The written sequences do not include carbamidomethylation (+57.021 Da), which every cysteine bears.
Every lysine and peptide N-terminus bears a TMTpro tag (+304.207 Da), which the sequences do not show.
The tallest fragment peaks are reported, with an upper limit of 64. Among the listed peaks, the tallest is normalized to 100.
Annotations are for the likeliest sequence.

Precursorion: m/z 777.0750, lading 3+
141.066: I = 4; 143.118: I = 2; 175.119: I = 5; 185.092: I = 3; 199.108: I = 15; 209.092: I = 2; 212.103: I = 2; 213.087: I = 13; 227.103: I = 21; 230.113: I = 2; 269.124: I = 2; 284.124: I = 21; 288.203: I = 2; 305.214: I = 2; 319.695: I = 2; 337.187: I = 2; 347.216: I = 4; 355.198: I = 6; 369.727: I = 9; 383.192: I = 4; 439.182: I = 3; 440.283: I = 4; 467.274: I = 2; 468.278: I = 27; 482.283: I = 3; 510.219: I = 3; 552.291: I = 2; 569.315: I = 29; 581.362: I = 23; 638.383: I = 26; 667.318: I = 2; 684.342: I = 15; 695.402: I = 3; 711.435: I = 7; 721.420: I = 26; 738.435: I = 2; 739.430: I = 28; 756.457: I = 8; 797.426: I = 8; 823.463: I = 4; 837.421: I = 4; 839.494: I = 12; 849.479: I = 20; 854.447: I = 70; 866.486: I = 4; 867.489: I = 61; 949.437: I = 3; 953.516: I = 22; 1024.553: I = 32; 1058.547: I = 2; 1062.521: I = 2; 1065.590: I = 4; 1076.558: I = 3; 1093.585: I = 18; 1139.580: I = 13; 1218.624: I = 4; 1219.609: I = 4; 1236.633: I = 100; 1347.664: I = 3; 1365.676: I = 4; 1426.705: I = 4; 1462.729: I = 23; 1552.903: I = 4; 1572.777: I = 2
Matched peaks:
m/z 175.12: y1
m/z 288.20: y2
m/z 482.28: y4
m/z 569.32: y5
m/z 684.34: y6
m/z 797.43: y7
m/z 854.45: y8
m/z 953.52: y9
m/z 1024.55: y10
m/z 1139.58: y11
m/z 1236.63: y12
m/z 1365.68: y13
m/z 1462.73: y14
m/z 468.28: b1
m/z 581.36: b2
m/z 638.38: b3
m/z 739.43: b4
m/z 867.49: b5
m/z 1093.59: b7
m/z 552.29: y5-NH3
m/z 667.32: y6-NH3
m/z 837.42: y8-NH3
m/z 1218.62: y12-H2O
m/z 1219.61: y12-NH3
m/z 1347.66: y13-H2O
m/z 1572.78: y15-H2O
m/z 721.42: b4-H2O
m/z 849.48: b5-H2O
m/z 1076.56: b7-NH3
m/z 440.28: a1
m/z 711.44: a4
m/z 839.49: a5
m/z 1065.59: a7
m/z 185.09: internal PD-CO
m/z 199.11: internal PE-CO
m/z 209.09: internal PE-H2O
m/z 212.10: internal TQ-H2O
m/z 213.09: internal PD
m/z 227.10: internal PE
m/z 230.11: internal TQ
m/z 284.12: internal PDA
m/z 383.19: internal PDAV
m/z 439.18: internal PEPD
m/z 510.22: internal PEPDA
m/z 305.21: cleaved tag
Interpretation: YLGTQPEPDAVGLDSGHIR
Conf.: very high, 99%
Elemental formula: C96[13C]7H162N26[15N]2O33
Error: -0.1 ppm
Cleavages seen: 17 of 18
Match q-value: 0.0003
Source protein: Thiosulfate sulfurtransferase (Tst, P24329)
Organism: Rattus norvegicus
Residues whose order the peaks leave open: G16-H17

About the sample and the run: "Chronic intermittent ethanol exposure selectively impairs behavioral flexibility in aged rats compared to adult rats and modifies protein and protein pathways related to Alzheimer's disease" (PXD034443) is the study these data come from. Organism of origin: Rattus norvegicus. Experimental condition: material: hippocampus; time: young adult (8 weeks old at start); tmt mix: ethanol gavage and water gavage rats; fraction: 19. The peptides result from digestion with trypsin. Analysis was carried out on Q Exactive HF.